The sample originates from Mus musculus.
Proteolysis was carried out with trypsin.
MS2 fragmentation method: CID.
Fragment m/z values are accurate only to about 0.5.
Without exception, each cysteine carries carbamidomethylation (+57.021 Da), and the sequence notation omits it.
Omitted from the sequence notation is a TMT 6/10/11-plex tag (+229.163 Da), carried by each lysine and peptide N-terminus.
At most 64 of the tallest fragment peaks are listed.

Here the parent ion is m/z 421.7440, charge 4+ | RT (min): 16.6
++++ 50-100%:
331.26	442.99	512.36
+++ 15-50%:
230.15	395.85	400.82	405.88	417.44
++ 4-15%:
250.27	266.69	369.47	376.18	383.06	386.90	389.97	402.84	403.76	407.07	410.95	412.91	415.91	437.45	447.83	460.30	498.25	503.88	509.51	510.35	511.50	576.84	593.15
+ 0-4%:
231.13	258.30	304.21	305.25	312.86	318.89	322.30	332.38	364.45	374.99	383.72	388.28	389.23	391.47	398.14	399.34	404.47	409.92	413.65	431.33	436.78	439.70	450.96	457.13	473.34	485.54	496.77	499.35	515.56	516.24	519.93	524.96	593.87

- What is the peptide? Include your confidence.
  LRHEEEERK (secure)

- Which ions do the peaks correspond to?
  b6++ (512.36), y3++ (331.26), y4++ (395.85), precursor-H2O++++ (417.44), y4-H2O++ (386.90), b5++ (447.83), y2++ (266.69), b7++ (576.84), y1 (376.18)

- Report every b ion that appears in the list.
  b5, b6 and b7.

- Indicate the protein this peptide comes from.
  GRB10-interacting GYF protein 2 (Gigyf2, Q6Y7W8), residues 876 to 884.

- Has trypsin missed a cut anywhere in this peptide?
  n = 2; after R2 and R8.